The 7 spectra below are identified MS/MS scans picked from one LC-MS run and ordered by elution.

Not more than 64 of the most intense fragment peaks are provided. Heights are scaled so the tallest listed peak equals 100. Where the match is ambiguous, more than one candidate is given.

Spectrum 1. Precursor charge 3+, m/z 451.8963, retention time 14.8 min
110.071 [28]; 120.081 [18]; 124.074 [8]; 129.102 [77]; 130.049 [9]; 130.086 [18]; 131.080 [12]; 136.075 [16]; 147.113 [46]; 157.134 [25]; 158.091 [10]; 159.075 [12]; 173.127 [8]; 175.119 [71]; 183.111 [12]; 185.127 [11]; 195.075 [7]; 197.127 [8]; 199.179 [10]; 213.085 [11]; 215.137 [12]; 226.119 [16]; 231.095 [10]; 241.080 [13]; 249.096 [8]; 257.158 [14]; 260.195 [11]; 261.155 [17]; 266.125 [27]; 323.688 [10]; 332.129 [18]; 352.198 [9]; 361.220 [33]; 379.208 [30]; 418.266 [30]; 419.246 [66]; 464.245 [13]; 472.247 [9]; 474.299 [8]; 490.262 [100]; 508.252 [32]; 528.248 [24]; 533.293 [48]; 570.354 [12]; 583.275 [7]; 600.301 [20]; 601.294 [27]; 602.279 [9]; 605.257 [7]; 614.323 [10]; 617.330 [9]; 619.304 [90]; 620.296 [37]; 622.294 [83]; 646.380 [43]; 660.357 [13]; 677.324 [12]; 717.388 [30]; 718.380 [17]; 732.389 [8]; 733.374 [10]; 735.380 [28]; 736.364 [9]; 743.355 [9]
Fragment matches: 490.262 [y4]; 619.304 [y5]; 622.294 [b5]; 175.119 [y1]; 361.220 [y3]; 508.252 [b4]; 379.208 [b3]; 110.071 [imm. H]; 735.380 [b6]; 601.294 [y5-H2O]; 266.125 [b2]; 600.301 [y10-NH3 2+]; 257.158 [y2-NH3]; 158.091 [y1-NH3]; 472.247 [y4-H2O]; 602.279 [y5-NH3]; 732.389 [y6]; 249.096 [b2-NH3]
Peptide: HQLENLEESVR, near certain, 99%
Share of listed intensity explained: 43%
Order not shown by the fragments: H1-Q2, S9-V10

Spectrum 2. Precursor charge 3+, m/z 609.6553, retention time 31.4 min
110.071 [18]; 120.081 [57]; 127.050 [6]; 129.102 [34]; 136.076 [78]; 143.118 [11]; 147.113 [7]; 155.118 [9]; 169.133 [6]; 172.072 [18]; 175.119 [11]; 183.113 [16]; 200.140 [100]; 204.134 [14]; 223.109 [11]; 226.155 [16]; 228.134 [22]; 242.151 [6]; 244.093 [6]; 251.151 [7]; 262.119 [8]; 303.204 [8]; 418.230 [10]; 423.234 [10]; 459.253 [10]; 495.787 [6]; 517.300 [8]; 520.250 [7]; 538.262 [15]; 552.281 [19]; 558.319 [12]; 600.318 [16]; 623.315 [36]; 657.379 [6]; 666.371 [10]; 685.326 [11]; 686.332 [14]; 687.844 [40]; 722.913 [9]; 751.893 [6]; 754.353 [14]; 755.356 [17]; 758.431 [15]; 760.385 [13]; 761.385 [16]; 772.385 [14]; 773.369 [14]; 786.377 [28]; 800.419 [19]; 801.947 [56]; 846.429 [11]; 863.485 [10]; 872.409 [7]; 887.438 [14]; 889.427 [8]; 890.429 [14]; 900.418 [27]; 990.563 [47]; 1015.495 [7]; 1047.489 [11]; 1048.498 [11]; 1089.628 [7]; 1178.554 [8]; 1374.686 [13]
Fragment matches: 200.140 [a2]; 136.076 [imm. Y]; 120.081 [imm. F]; 687.844 [y11 2+]; 228.134 [b2]; 800.419 [y13 2+]; 110.071 [imm. H]; 887.438 [y7]; 1374.686 [y11]; 558.319 [y4]; 175.119 [y1]; 459.253 [y3]; 1178.554 [y9]; 1015.495 [y8]; 657.379 [y5]; 751.893 [y12 2+]
Peptide: NLPKPVYQDDVVHFR, near certain, 99%
Share of listed intensity explained: 38%
Order not shown by the fragments: N1-L2, P5-V6, H13-F14
Looks chimeric with: HIDTAFSYENEVDVGK [z=3] - 147.113 [y1]; 204.134 [y2]; 251.151 [b2]; 303.204 [y3]; 418.230 [y4]; 517.300 [y5]; 538.262 [b5]; 685.326 [b6]; 760.385 [y7]; 889.427 [y8]

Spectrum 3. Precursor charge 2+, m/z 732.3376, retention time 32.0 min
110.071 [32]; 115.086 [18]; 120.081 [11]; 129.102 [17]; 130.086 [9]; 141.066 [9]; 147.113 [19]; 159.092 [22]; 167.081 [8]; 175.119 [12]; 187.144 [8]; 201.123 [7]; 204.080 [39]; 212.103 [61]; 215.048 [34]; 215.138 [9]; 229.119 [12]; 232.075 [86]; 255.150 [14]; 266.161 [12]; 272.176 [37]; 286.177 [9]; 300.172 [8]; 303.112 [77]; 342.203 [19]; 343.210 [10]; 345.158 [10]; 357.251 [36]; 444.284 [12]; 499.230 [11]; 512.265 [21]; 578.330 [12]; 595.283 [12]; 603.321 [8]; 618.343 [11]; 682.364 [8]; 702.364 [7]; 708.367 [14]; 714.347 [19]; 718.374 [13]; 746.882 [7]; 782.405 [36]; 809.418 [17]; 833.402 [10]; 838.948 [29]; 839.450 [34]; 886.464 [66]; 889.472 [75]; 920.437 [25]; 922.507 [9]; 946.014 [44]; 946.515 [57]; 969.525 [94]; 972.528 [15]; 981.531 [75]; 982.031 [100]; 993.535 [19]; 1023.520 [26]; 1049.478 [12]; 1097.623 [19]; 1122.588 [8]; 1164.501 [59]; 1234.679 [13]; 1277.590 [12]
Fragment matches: 1164.501 [y10]; 272.176 [a2]; 920.437 [y8]; 159.092 [imm. W]; 718.374 [y6]; 1049.478 [y9]; 175.119 [y1]; 1277.590 [y11]; 833.402 [y7]; 300.172 [b2]
Peptide: WLDESDAETEIR, very likely, 90%
Share of listed intensity explained: 13%
Order not shown by the fragments: A7-I11
Looks chimeric with: AC(cam)ALTIAEEHKPGEELSPLK [z=3] - 147.113 [y1]; 232.075 [b2]; 303.112 [b3]; 357.251 [y3]; 444.284 [y4]; 969.525 [y9]; 1097.623 [y10]; 1234.679 [y11]

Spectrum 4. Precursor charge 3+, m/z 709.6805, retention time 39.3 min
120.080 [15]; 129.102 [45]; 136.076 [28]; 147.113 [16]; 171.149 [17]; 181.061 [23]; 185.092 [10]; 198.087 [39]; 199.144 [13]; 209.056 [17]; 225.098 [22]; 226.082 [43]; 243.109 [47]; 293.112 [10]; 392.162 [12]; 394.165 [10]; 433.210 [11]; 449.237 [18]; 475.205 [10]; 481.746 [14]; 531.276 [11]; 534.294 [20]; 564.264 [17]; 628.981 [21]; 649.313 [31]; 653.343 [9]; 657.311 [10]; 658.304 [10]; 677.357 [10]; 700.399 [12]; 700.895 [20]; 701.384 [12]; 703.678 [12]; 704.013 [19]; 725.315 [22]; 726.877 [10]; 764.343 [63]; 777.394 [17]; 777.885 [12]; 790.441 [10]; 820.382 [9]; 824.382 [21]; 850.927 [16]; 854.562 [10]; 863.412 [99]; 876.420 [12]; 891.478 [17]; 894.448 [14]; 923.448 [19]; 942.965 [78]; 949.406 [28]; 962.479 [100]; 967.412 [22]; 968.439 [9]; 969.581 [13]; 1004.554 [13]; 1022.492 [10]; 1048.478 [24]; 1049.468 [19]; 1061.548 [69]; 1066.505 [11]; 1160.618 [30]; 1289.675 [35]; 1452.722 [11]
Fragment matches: 962.479 [y9]; 863.412 [y8]; 942.965 [y17 2+]; 1061.548 [y10]; 764.343 [y7]; 243.109 [b2]; 129.102 [y1-H2O]; 226.082 [b2-NH3]; 1289.675 [y12]; 649.313 [y6]; 1160.618 [y11]; 949.406 [b8-H2O]; 136.076 [imm. Y]; 1048.478 [b9-H2O]; 967.412 [b8]; 225.098 [b2-H2O]; 725.315 [internal-PSFTYE]; 628.981 [y17 3+]; 534.294 [y5]; 704.013 [precursor-NH3 3+]; 1049.468 [b9-NH3]; 171.149 [internal-VV-CO]; 777.394 [y14 2+]; 147.113 [y1]; 850.927 [y15 2+]; 120.080 [imm. F]; 481.746 [y9 2+]; 894.448 [y16 2+]; 199.144 [internal-VV]; 703.678 [precursor-H2O 3+]; 1452.722 [y13]; 1066.505 [b9]; 433.210 [internal-PSFT]; 531.276 [y10 2+]; 293.112 [internal-YE]; 185.092 [internal-PS]; 726.877 [y13 2+]; 657.311 [b6-H2O]
Peptide: QNPSFTYEVVVVDDGSKDK, near certain, 99%
Share of listed intensity explained: 74%
Order not shown by the fragments: Q1-N2, G15-D18

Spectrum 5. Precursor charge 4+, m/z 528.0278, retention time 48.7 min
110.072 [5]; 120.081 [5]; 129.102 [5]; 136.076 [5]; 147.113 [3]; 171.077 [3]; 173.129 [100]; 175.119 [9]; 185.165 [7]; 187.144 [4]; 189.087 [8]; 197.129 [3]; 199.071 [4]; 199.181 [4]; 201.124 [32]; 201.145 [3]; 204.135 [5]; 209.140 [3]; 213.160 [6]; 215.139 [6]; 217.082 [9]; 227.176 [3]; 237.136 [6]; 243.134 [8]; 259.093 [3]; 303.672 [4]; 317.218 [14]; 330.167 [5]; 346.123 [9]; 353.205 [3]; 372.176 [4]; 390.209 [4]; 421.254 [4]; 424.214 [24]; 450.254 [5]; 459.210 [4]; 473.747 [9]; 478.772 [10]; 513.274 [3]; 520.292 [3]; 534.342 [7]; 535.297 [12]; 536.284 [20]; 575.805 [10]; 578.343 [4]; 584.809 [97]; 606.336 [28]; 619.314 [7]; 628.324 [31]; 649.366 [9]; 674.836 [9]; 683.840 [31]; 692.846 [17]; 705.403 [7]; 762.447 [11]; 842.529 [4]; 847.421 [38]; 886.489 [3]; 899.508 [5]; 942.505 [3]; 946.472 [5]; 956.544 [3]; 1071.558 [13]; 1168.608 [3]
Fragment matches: 847.421 [y7]; 606.336 [b7]; 424.214 [y7 2+]; 535.297 [b6]; 346.123 [internal-SEE]; 175.119 [y1]; 473.747 [y8 2+]; 705.403 [b8]; 237.136 [b2]; 120.081 [imm. F]; 110.072 [imm. H]; 578.343 [a7]; 459.210 [internal-SEEI]; 372.176 [internal-EEI]; 303.672 [b7 2+]; 209.140 [a2]; 353.205 [b8 2+]
Peptide: HVLGGAAVSEEIVPGFHFSR, very likely, 90%
Share of listed intensity explained: 24%
Order not shown by the fragments: H1-V2, L3-A6, S9-I12, P14-S19

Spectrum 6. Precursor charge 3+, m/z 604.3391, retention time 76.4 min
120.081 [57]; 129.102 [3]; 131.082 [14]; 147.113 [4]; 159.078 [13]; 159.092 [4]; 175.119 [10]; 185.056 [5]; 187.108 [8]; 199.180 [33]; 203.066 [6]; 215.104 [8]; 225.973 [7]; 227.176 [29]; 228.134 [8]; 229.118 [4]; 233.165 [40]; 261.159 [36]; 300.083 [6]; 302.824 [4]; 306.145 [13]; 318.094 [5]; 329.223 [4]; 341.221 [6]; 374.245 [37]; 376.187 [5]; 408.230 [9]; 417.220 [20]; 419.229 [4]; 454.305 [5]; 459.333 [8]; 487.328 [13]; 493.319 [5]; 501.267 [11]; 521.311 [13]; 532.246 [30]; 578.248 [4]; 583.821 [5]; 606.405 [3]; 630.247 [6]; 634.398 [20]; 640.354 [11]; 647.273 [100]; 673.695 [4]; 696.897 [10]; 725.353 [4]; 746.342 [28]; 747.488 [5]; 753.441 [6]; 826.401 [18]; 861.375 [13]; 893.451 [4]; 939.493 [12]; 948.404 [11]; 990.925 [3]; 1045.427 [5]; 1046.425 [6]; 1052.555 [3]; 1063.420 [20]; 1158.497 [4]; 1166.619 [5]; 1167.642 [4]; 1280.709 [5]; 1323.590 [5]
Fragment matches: 120.081 [imm. F]; 826.401 [y7]; 131.082 [a2]; 159.078 [b2]; 306.145 [b3]; 939.493 [y8]; 640.354 [y11 2+]; 501.267 [y4]; 696.897 [y12 2+]; 753.441 [y13 2+]; 341.221 [internal-LLN]; 1166.619 [y10]; 583.821 [y10 2+]; 454.305 [internal-LLLN]; 147.113 [y1]; 419.229 [b4]; 725.353 [y6]; 129.102 [y1-H2O]
Peptide: SAFLLLNLLTSHPEQK, near certain, 99%
Share of listed intensity explained: 25%
Order not shown by the fragments: S1-A2, N7-L8, S11-H12, P13-Q15
Looks chimeric with: ILFIFIDSDVDDNQR [z=3] - 175.119 [y1]; 227.176 [b2]; 374.245 [b3]; 417.220 [y3]; 487.328 [b4]; 532.246 [y4]; 634.398 [b5]; 647.273 [y5]; 746.342 [y6]; 861.375 [y7]; 948.404 [y8]; 1323.590 [y11]

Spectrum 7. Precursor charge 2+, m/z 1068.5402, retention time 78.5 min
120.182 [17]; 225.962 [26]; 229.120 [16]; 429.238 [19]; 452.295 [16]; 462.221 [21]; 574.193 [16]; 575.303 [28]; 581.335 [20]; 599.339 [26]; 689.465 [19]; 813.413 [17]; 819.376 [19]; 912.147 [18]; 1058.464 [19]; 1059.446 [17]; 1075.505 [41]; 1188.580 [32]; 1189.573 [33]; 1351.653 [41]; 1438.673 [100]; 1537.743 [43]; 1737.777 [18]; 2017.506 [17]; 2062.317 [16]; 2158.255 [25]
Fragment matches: 1438.673 [y12]; 1537.743 [y13]; 1075.505 [y9]; 1351.653 [y11]; 1189.573 [y10 M+1]; 1188.580 [y10]; 575.303 [y5]; 599.339 [b6]; 462.221 [y4]; 581.335 [b6-H2O]; 1058.464 [y9-NH3]; 819.376 [y7]; 429.238 [internal-LVES]; 229.120 [internal-VE]
Peptide: GLVESLVSYIQQEDIAEDK, very likely, 90%
Share of listed intensity explained: 67%
Order not shown by the fragments: G1-L6, E13-D14, A16-K19

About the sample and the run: Organism(s): Scophthalmus maximus. The proteins were cleaved with trypsin. MS2 spectra: HCD, acquired on Q Exactive HF.